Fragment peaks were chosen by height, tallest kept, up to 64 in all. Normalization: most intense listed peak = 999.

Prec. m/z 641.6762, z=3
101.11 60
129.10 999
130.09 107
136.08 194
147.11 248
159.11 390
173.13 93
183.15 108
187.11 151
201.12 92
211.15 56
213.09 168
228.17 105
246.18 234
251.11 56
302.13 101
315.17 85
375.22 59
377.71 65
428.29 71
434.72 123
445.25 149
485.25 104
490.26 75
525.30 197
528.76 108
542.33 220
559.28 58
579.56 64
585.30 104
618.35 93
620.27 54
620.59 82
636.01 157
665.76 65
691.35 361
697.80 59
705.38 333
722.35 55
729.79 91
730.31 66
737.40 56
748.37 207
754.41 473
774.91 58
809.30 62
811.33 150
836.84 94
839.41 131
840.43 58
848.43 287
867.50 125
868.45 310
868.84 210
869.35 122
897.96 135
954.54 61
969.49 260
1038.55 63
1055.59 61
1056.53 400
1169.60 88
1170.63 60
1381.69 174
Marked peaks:
ion	m/z
a1	101.11
y1-H2O	129.10
y1-NH3	130.09
Imm-Y	136.08
y1	147.11
VS-CO internal	159.11
SI-CO internal	173.13
VS internal	187.11
SI internal	201.12
b2-NH3	211.15
PD internal	213.09
b2	228.17
y2	246.18
YS internal	251.11
SIN internal	315.17
y3	375.22
b7 2+	377.71
b4	428.29
y7 2+	434.72
y8 2+	485.25
y4	490.26
b5-NH3	525.30
y9 2+	528.76
b5	542.33
y10 2+	585.30
y5	618.35
precursor-NH3 3+	636.01
y12 2+	691.35
y6	705.38
b7-NH3	737.40
y13 2+	748.37
b7	754.41
b14 2+	774.91
y15 2+	848.43
b8	867.50
y7	868.45
y16 2+	897.96
b9	954.54
y8	969.49
b10-NH3	1038.55
b10	1055.59
y9	1056.53
y10	1169.60
y12	1381.69
Ranked matches:
1. KVSINPDLSTYSKDEVK (99%)
Modified residues: none
Elemental formula: C84H139N21O30
Mass error: +3.7 ppm
Intensity explained: 81%
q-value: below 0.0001
Protein: Phenylalanine--tRNA ligase alpha subunit (pheS, Q6LX56)
Neutral mass: 1922.007 Da
Residues whose order the peaks leave open: S3-I4, P6-D7

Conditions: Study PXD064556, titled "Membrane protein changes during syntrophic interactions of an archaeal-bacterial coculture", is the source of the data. Species in the dataset: Nitratidesulfovibrio vulgaris str. Hildenborough and Methanococcus maripaludis S2. The sample: treatment: monoculture; material: whole cells; medium: CCMA medium, anaerobic, 37 °C; time: stationary phase. Digestion enzyme: trypsin. Instrument: Orbitrap Exploris 480; fragmentation: HCD.